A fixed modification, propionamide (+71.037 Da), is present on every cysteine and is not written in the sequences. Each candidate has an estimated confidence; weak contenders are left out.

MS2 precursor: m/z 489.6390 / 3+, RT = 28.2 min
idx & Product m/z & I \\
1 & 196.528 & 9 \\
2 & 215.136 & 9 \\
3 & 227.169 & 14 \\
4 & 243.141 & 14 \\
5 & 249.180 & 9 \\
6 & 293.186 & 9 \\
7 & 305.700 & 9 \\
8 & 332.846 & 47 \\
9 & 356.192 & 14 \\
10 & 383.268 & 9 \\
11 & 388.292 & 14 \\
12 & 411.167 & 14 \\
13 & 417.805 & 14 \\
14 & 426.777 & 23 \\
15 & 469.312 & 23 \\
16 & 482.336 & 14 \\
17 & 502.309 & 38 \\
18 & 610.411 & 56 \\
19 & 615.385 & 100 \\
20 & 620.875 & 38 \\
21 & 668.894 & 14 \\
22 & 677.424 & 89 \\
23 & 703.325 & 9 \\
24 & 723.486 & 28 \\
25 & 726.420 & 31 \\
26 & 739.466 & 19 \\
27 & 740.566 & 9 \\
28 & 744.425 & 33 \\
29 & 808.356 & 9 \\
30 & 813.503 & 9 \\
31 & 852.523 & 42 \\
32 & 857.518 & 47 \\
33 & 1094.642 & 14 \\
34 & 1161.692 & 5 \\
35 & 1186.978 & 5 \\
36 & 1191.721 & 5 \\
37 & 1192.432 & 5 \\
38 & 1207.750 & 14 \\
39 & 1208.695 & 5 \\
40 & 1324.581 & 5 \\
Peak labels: 243.141 (y4-NH3²⁺), 305.700 (b5²⁺), 356.192 (int(LNQ)), 482.336 (b4), 610.411 (b5), 615.385 (y5), 620.875 (y10²⁺), 668.894 (y11-NH3²⁺), 677.424 (y11²⁺), 723.486 (b6), 726.420 (y6-H2O), 744.425 (y6), 852.523 (b7), 857.518 (y7)
Proposed peptides: {"ILRVQLELNQIK": "50%", "ILRVQLELNQLK": "50%"}
I/L variants: identical fragment masses.
Measured neutral mass: 1465.895 Da

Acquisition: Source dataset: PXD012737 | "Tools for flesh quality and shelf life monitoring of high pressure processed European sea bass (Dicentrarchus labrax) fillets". The sample originates from Dicentrarchus labrax. Conditions of this sample: run type: pooled QC. Protease for the digest: trypsin. Measured on TripleTOF 5600.